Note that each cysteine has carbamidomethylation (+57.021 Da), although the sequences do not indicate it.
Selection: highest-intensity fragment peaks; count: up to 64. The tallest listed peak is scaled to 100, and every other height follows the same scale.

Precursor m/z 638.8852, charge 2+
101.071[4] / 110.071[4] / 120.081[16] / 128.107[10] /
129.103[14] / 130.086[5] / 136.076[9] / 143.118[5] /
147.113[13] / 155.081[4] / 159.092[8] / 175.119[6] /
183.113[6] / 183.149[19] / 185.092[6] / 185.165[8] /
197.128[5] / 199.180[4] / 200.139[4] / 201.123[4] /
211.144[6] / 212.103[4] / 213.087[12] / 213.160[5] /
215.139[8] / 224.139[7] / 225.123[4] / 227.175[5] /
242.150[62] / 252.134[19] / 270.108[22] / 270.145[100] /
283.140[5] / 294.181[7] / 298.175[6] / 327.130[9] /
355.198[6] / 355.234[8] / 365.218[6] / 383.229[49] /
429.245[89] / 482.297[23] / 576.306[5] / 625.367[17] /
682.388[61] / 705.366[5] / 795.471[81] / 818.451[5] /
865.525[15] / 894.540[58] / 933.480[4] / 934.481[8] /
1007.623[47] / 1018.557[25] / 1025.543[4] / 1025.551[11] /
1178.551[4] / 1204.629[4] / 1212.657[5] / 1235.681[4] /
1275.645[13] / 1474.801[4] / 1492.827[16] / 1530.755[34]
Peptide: [+42.0106]-NILVIGPVPGQK
Probability: 65%
What each peak is:
- 101.071: Q immonium
- 129.103: y1-H2O
- 130.086: y1-NH3
- 147.113: y1
- 155.081: int. GP
- 185.165: int. LV-CO
- 197.128: int. PV
- 199.180: int. IL-CO
- 213.160: int. LV
- 227.175: int. IL
- 242.150: a2
- 252.134: b2-H2O
- 270.145: b2
- 283.140: int. PGQ
- 294.181: int. PVP
- 355.234: a3
- 365.218: b3-H2O
- 383.229: b3
- 429.245: y4
- 482.297: b4
- 625.367: y6
- 682.388: y7
- 795.471: y8
- 894.540: y9
- 1007.623: y10

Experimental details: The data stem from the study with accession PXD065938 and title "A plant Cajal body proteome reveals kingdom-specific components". Derived from Nicotiana benthamiana. The sample: material: leaf nuclear fractions and isolated Cajal bodies; extract: fluorescence-activated sorted nuclei and particles, crosslink reversed; method: label-free, Orbitrap Exploris 480, top20 HCD; pooled peak list. Proteins were cut into peptides with trypsin. Processing: isotope clusters collapsed and converted to charge 1; other peaks left as measured.